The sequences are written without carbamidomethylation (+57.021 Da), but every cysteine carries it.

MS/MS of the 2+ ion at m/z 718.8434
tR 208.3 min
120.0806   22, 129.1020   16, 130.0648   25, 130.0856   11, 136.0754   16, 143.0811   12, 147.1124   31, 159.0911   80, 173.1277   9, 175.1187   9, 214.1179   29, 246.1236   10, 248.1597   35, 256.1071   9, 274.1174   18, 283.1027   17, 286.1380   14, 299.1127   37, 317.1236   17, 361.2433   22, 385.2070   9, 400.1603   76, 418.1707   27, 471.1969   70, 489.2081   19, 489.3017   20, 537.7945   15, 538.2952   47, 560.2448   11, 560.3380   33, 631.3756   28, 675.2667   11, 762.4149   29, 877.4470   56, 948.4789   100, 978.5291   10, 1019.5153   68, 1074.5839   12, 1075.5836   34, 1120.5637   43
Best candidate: [Carbamyl]-SWTAADMAAQITK (very high)
Modified residues: carbamylation on the N-terminus
Monoisotopic mass: 1435.6766 Da
Precursor error: -3.0 ppm
Bonds covered: 11 of 12
Marked peaks: 948.48 [y9]; 159.09 [immonium W]; 400.16 [b3-H2O]; 471.20 [b4-H2O]; 1019.52 [y10]; 877.45 [y8]; 1120.56 [y11]; 299.11 [b2-H2O]; 248.16 [y2]; 560.34 [y5]; 147.11 [y1]; 762.41 [y7]; 631.38 [y6]; 418.17 [b3]; 361.24 [y3]; 489.30 [y4]; 489.21 [b4]; 317.12 [b2]; 129.10 [y1-H2O]; 143.08 [internal AA]; 560.24 [b5]; 130.09 [y1-NH3]; 675.27 [b6]

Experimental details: Source organism: Homo sapiens. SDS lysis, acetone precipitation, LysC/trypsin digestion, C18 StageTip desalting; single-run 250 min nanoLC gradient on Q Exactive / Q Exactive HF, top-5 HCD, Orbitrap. Experimental condition: material: cell line; strain: 59M. The proteins were cleaved with trypsin. Fragmentation method: HCD.